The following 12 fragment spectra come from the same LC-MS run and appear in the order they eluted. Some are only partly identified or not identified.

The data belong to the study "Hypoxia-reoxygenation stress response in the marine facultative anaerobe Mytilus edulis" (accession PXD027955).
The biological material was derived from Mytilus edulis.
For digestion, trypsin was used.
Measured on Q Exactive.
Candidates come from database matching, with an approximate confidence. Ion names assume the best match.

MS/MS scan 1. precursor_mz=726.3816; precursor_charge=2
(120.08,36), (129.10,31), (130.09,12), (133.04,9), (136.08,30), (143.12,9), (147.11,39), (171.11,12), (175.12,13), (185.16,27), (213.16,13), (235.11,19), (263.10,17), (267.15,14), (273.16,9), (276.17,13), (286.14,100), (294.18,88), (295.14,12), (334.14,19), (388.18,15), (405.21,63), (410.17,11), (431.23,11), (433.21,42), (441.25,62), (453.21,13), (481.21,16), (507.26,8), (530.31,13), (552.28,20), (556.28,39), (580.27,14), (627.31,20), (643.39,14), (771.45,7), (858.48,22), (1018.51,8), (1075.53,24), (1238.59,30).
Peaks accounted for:
* 133.04 = immonium C(cam)
* 136.08 = immonium Y
* 175.12 = y1
* 185.16 = a2
* 213.16 = b2
* 431.23 = y4
* 530.31 = y5
* 643.39 = y6
* 771.45 = y7
* 858.48 = y8
* 1018.51 = y9
* 1075.53 = y10
* 1238.59 = y11
Proposed peptide: IVYGC(cam)SQLVNAAR at M+1 - 99%
Intensity explained: 23% | Taxon: Mytilus edulis

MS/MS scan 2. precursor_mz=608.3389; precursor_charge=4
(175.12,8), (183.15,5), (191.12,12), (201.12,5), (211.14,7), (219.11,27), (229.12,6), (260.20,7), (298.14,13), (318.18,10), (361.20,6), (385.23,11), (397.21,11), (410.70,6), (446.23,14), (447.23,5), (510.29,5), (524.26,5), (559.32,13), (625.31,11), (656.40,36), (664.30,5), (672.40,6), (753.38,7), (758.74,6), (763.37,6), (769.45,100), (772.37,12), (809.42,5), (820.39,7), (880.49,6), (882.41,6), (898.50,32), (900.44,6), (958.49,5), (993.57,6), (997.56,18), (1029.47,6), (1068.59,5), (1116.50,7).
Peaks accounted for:
* 260.20 = y2
* 410.70 = b8++
* 656.40 = y6
* 753.38 = b14-H2O++
* 820.39 = b8
* 993.57 = y9
Proposed peptide: GVGPEKDHVYLQLSHLPAEVLK at M+1 - 60% or anything else - 40%

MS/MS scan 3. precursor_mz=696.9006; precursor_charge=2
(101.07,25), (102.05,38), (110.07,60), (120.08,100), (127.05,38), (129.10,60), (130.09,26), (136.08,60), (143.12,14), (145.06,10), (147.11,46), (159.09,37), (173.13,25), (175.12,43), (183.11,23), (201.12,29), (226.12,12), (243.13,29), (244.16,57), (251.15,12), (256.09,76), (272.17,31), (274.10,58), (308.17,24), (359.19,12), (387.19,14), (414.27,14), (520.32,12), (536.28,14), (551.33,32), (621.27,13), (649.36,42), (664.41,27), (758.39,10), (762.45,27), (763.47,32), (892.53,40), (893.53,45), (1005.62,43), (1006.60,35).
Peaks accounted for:
* 102.05 = immonium E
* 110.07 = immonium H
* 127.05 = b2-H2O
* 129.10 = y1-H2O
* 130.09 = y1-NH3
* 145.06 = b2
* 147.11 = y1
* 243.13 = int EI
* 244.16 = y2
* 251.15 = int LH
* 256.09 = b3-H2O
* 274.10 = b3
* 308.17 = int LHG
* 359.19 = a4
* 387.19 = b4
* 414.27 = y4
* 551.33 = y5
* 664.41 = y6
* 763.47 = y7
* 892.53 = y8
* 893.53 = y8 M+1
* 1005.62 = y9
Proposed peptide: GSEILEVLHGLPK at M+1 - 99%
Intensity explained: 59% | Taxon: Mytilus edulis

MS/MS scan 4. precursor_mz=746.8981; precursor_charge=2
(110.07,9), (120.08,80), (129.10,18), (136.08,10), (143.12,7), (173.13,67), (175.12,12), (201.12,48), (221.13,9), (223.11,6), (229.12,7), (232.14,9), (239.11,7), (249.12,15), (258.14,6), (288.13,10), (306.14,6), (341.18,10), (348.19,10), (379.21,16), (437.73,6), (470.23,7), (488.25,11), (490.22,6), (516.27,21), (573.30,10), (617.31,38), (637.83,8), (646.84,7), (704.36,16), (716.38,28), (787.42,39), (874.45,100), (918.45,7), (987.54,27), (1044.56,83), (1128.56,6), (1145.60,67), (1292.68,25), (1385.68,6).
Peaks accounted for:
* 110.07 = immonium H
* 120.08 = immonium F
* 173.13 = a2
* 175.12 = y1
* 201.12 = b2
* 221.13 = int FT-CO
* 232.14 = y2
* 239.11 = int TH
* 249.12 = int FT
* 258.14 = int GLS
* 288.13 = int FTG-H2O
* 306.14 = int FTG
* 348.19 = b3
* 379.21 = y3
* 437.73 = y8++
* 488.25 = b5-H2O
* 516.27 = y4
* 573.30 = y11++
* 617.31 = y5
* 637.83 = y12-H2O++
* 646.84 = y12++
* 716.38 = y6
* 787.42 = y7
* 874.45 = y8
* 987.54 = y9
* 1044.56 = y10
* 1145.60 = y11
* 1292.68 = y12
Proposed peptide: SLFTGLSAVTHFGR - 99%
Intensity explained: 88% | Taxon: Mytilus edulis

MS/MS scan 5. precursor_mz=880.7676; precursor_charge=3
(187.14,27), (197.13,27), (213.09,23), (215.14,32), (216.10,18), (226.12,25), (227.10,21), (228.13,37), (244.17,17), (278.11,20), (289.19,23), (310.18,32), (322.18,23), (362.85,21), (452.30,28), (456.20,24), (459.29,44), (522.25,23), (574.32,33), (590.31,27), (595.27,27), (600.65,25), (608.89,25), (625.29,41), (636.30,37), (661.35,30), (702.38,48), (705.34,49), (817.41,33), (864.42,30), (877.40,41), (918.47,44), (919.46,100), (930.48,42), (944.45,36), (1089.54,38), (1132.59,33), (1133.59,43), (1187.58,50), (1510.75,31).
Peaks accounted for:
* 187.14 = a2
* 197.13 = b2-H2O
* 215.14 = b2
* 459.29 = y5
* 574.32 = y6
* 702.38 = y8
* 817.41 = y9
* 930.48 = y10
* 944.45 = b8-NH3
* 1089.54 = b9
* 1187.58 = y12
Proposed peptide: LTQENFDLQHQVQELDGAN(deam)AGLAK - 90%
Intensity explained: 31% | Taxon: Mytilus edulis

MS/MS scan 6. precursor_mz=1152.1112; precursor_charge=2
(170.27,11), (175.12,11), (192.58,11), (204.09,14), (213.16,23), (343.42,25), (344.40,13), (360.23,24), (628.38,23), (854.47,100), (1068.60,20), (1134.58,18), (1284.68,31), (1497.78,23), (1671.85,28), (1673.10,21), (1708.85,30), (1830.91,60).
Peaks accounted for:
* 175.12 = y1
* 213.16 = b2
* 360.23 = b3
* 628.38 = y5
* 854.47 = y7
* 1068.60 = y9
* 1284.68 = y11
* 1497.78 = y13
Proposed peptide: VLFIC(cam)TANVTDTIPEPLKDR at M+1 - 90%
Intensity explained: 52%

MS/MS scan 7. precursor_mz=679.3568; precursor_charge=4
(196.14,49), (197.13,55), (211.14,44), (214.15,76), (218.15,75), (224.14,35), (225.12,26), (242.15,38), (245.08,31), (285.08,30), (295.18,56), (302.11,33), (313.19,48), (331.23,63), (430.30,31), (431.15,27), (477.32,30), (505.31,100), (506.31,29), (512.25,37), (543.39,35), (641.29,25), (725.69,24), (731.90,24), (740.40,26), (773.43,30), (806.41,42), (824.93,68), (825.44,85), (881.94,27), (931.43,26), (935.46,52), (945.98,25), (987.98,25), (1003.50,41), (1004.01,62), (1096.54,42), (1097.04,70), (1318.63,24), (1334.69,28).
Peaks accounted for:
* 211.14 = int PI
* 214.15 = a2
* 218.15 = y2
* 224.14 = b2-H2O
* 225.12 = b2-NH3
* 242.15 = b2
* 245.08 = int DE
* 295.18 = b3-H2O
* 302.11 = int WD
* 313.19 = b3
* 331.23 = y3
* 430.30 = y4
* 431.15 = int WDE
* 505.31 = b5-H2O
* 512.25 = int PIWD
* 543.39 = y5
* 641.29 = int PIWDE
* 731.90 = y12++
* 773.43 = y7
* 806.41 = b7-H2O
* 824.93 = y14++
* 935.46 = b8-H2O
* 945.98 = y16++
* 1003.50 = y17++
* 1004.01 = y17++ M+1
* 1096.54 = y18++
* 1097.04 = y18++ M+1
* 1334.69 = y11
Proposed peptide: QLAPIWDELGEKFNDK(cam)DDIVIAK - 65% or anything else - 35%

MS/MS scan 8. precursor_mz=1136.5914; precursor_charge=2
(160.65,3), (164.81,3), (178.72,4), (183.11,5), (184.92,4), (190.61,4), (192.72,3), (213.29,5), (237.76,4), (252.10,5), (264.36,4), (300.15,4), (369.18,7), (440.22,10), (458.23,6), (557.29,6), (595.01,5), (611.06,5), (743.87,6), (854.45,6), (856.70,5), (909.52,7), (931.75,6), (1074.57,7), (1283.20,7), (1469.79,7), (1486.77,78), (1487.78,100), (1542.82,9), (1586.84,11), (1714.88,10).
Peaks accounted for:
* 300.15 = int AVE
* 369.18 = b4-H2O
* 440.22 = b5-H2O
* 458.23 = b5
* 557.29 = b6
* 1074.57 = y9
* 1486.77 = y13
* 1487.78 = y13 M+1
* 1714.88 = y15
Proposed peptide: ETGVAVEVPSLDDNIETITLR at M+1 - 60% or anything else - 40%

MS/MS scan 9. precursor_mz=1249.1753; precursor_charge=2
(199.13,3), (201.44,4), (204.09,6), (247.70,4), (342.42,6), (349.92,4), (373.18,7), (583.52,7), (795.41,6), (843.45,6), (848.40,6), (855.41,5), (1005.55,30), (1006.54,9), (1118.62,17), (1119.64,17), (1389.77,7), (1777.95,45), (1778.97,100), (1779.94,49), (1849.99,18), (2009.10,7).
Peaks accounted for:
* 373.18 = b4-H2O
* 795.41 = y6
* 1005.55 = y8
* 1118.62 = y9
* 1389.77 = y12
* 1777.95 = y16
* 1778.97 = y16 M+1
Proposed peptide: SFGVVSAAPFGSSAILPISWAYIR at M+1 - 60% or anything else - 40%

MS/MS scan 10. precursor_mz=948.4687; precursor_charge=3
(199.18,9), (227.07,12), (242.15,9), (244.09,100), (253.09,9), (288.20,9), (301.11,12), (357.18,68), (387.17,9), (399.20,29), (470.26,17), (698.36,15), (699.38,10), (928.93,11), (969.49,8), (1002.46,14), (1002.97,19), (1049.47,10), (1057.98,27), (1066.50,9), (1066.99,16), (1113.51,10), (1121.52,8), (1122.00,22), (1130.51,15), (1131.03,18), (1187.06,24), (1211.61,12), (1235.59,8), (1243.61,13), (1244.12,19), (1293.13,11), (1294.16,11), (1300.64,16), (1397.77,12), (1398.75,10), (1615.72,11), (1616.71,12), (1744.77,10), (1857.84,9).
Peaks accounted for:
* 227.07 = b2-NH3
* 242.15 = int QL
* 244.09 = b2
* 253.09 = int HD
* 357.18 = b3
* 399.20 = y3
* 470.26 = b4
* 698.36 = y5
* 928.93 = y14++
* 969.49 = y7
* 1002.46 = y15++
* 1002.97 = y15++ M+1
* 1057.98 = y16-NH3++
* 1066.50 = y16++
* 1121.52 = y17-H2O++
* 1122.00 = y17-NH3++
* 1130.51 = y17++
* 1187.06 = y18++
* 1211.61 = y9
* 1243.61 = y19++
* 1615.72 = y12
Proposed peptide: DQLLLQQFLQEC(cam)DELRDWLHDK at M+1 - 99%
Intensity explained: 67% | Taxon: Mytilus edulis

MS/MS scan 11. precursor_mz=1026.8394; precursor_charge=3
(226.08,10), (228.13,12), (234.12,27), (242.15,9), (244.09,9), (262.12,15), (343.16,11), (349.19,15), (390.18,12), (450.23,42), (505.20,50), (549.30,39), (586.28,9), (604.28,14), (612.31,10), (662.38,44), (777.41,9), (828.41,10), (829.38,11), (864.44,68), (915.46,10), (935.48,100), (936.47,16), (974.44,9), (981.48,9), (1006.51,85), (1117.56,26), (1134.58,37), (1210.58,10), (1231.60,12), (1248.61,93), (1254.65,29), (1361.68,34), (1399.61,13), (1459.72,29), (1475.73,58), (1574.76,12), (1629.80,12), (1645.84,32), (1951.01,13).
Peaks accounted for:
* 228.13 = int VQ
* 234.12 = a2
* 242.15 = int QL
* 244.09 = int QD
* 262.12 = b2
* 343.16 = int QDV
* 349.19 = y3
* 390.18 = b3
* 450.23 = y4
* 505.20 = b4
* 549.30 = y5
* 604.28 = b5
* 662.38 = y6
* 777.41 = y7
* 864.44 = y8
* 935.48 = y9
* 974.44 = b8
* 1006.51 = y10
* 1117.56 = y11-NH3
* 1134.58 = y11
* 1231.60 = y12-NH3
* 1248.61 = y12
* 1361.68 = y13
* 1475.73 = y14
* 1645.84 = y16
Proposed peptide: NFQDVQLEMNNVAVNLNQAASDIVTSSR at M+1 - 95%
Intensity explained: 81% | Taxon: Mytilus edulis

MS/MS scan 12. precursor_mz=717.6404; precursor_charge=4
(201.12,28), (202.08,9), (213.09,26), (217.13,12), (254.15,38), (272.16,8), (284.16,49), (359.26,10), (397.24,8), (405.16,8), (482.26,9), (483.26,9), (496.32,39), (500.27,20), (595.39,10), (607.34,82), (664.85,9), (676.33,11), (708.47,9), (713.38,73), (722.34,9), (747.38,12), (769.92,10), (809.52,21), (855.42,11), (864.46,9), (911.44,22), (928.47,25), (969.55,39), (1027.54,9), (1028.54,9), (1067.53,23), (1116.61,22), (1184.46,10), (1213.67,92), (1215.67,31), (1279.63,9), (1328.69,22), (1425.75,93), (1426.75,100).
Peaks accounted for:
* 201.12 = int TV
* 202.08 = int SN
* 213.09 = int PD
* 254.15 = b3-H2O
* 272.16 = b3
* 359.26 = y3
* 405.16 = int PFC(cam)
* 482.26 = b5-H2O
* 496.32 = y4
* 500.27 = b5
* 595.39 = y5
* 607.34 = y10++
* 664.85 = y11++
* 708.47 = y6
* 713.38 = y12++
* 769.92 = y13++
* 809.52 = y7
* 911.44 = b9-NH3
* 928.47 = b9
* 969.55 = y8
* 1027.54 = b10
* 1028.54 = b10 M+1
* 1116.61 = y9
* 1213.67 = y10
* 1328.69 = b13
* 1425.75 = y12
* 1426.75 = y12 M+1
Proposed peptide: ATVLDLSNNVISTLPDPFC(cam)TLVHLVK at M+1 - 99%
Intensity explained: 81% | Taxon: Mytilus edulis